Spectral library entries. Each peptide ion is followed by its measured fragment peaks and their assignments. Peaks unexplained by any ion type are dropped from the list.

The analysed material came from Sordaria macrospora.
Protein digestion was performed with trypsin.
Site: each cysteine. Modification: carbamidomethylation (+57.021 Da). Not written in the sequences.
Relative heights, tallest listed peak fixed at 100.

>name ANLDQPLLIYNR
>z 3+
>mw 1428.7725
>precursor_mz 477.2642
idx                ProductMz          relative abundance Annotation
===========================================================================
1                  678.393            100                y5
2                  565.310            68                 y4
3                  452.224            51                 y3
4                  542.257            26                 b5
5                  888.528            26                 y7
6                  186.087            17                 b2
7                  175.118            10                 y1
8                  791.474            10                 y6
9                  525.229            9                  b5-NH3
10                 272.135            8                  y2-NH3
11                 414.198            8                  b4
12                 183.149            7                  int(PL-CO)
13                 435.197            7                  y3-NH3
14                 169.060            7                  b2-NH3
15                 289.161            7                  y2
16                 639.304            7                  b6
17                 357.176            6                  int(LDQ)
18                 199.181            6                  int(LL-CO)
19                 136.075            6                  immonium Y
20                 752.392            5                  b7
21                 299.172            5                  b3
22                 211.144            5                  int(PL)
23                 397.171            5                  b4-NH3
24                 101.070            5                  immonium Q
25                 735.364            4                  b7-NH3
26                 158.092            4                  a2
27                 244.092            4                  int(DQ)
28                 622.280            3                  b6-NH3
29                 524.247            3                  b5-H2O
30                 324.227            3                  int(PLL)
31                 278.114            3                  int(YN)
32                 228.133            3                  int(NL)
33                 227.175            3                  int(LL)
34                 200.139            2                  int(NL-CO)
35                 548.277            2                  y4-NH3
36                 229.117            2                  int(LD)
37                 471.220            2                  int(NLDQ)
38                 661.362            2                  y5-NH3
39                 621.298            2                  b6-H2O
40                 283.160            1                  y4++
41                 734.382            1                  b7-H2O
Probability: 0.99